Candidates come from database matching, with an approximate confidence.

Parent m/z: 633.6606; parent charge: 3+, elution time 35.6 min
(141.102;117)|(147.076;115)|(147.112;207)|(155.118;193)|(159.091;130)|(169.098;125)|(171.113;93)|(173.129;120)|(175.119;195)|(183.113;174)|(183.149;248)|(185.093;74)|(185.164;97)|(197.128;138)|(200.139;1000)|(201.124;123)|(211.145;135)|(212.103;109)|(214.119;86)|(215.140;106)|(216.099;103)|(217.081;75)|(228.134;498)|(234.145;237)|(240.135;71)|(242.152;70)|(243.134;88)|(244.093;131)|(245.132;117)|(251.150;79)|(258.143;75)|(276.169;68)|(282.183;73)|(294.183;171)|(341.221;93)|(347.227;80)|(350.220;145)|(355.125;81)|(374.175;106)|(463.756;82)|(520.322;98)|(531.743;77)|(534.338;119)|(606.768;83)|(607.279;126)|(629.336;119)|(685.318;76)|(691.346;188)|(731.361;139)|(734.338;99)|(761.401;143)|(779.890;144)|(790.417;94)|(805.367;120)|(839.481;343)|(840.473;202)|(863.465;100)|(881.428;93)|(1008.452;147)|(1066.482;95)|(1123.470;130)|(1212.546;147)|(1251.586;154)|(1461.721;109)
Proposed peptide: NILPPIKDSQDSEDLSK [very strong, 99%]
Error: -1.7 ppm; Cleavages seen: 9 of 16; Measured neutral mass: 1897.960 Da; Specificity: one end was not made by the enzyme
Matched peaks:
(141.102;117) ?|(147.076;115) ?|(147.112;207) y1|(155.118;193) ?|(159.091;130) ?|(169.098;125) ?|(171.113;93) ?|(173.129;120) ?|(175.119;195) ?|(183.113;174) ?|(183.149;248) ?|(185.093;74) ?|(185.164;97) ?|(197.128;138) ?|(200.139;1000) a2|(201.124;123) ?|(211.145;135) ?|(212.103;109) ?|(214.119;86) ?|(215.140;106) ?|(216.099;103) ?|(217.081;75) ?|(228.134;498) b2|(234.145;237) y2|(240.135;71) ?|(242.152;70) ?|(243.134;88) ?|(244.093;131) ?|(245.132;117) ?|(251.150;79) ?|(258.143;75) ?|(276.169;68) ?|(282.183;73) ?|(294.183;171) ?|(341.221;93) b3|(347.227;80) y3|(350.220;145) ?|(355.125;81) ?|(374.175;106) ?|(463.756;82) ?|(520.322;98) ?|(531.743;77) ?|(534.338;119) ?|(606.768;83) ?|(607.279;126) ?|(629.336;119) ?|(685.318;76) ?|(691.346;188) ?|(731.361;139) y13++|(734.338;99) ?|(761.401;143) ?|(779.890;144) y14++|(790.417;94) ?|(805.367;120) ?|(839.481;343) ?|(840.473;202) ?|(863.465;100) ?|(881.428;93) ?|(1008.452;147) y9|(1066.482;95) ?|(1123.470;130) y10|(1212.546;147) ?|(1251.586;154) y11|(1461.721;109) y13

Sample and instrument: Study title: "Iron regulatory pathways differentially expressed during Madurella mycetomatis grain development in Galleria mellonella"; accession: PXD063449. Sample species: Madurella mycetomatis. The sample: strain: MM55; material: mycelia; treatment: iron limitation; time: 7 days; medium: iron-deplete yeast nitrogen base with glucose and glutamine, pH 6.5; extract: SDS lysate, FASP tryptic digest. The enzyme used for digestion was trypsin. Instrument: Q Exactive; fragmentation: HCD.